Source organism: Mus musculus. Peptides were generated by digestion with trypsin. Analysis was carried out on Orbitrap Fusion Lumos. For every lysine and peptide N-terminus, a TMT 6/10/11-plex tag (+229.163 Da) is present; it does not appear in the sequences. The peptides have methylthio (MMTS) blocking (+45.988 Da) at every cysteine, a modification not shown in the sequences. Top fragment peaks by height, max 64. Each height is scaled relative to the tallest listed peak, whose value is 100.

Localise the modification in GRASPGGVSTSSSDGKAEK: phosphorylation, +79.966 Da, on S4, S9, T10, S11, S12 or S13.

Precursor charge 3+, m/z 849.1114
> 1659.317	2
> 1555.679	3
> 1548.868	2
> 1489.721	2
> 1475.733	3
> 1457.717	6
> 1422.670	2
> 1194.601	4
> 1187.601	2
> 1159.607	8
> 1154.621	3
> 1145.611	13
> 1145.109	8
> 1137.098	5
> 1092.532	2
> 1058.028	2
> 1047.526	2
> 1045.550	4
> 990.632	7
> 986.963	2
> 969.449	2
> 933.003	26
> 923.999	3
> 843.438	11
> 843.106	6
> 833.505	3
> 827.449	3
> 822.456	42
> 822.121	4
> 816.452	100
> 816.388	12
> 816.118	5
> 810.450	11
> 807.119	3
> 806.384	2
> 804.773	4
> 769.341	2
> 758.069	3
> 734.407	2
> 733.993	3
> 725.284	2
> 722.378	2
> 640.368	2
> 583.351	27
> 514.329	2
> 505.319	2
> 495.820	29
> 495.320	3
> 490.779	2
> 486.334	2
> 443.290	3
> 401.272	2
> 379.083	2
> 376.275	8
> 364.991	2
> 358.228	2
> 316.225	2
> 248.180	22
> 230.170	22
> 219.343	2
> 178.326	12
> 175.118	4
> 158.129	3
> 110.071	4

S4 is the modified position, so the peptide reads GRAS[Phospho]PGGVSTSSSDGKAEK. y12^2 at 827.449 and y15^2 at 933.003: consistent with S4, not with S9. ion(s): y10^2 at 734.407, y12^2 at 827.449 and y15^2 at 933.003 | fits: S4 | does not fit: T10. S4, not S11, is consistent with y10^2 at 734.407, y12^2 at 827.449 and y15^2 at 933.003.

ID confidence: 95%
Assignments: 376.275 is y1 | 505.319 is y2 | 990.632 is y5 | 495.820 is y5^2 | 640.368 is y8^2 | 734.407 is y10^2 | 827.449 is y12^2 | 933.003 is y15^2 | 443.290 is b2 | 514.329 is b3 | 1555.679 is b14 | 923.999 is y15-H2O^2 | 583.351 is b4-H3PO4 | 490.779 is b9-H3PO4^2 | 1422.670 is b13-H2O | 1457.717 is b14-H3PO4 | 769.341 is b14-H2O^2 | 486.334 is a3 | 816.452 is precursor-H3PO4^3 | 843.106 is precursor-H2O^3 | 843.438 is precursor-NH3^3 | 230.170 is cleaved tag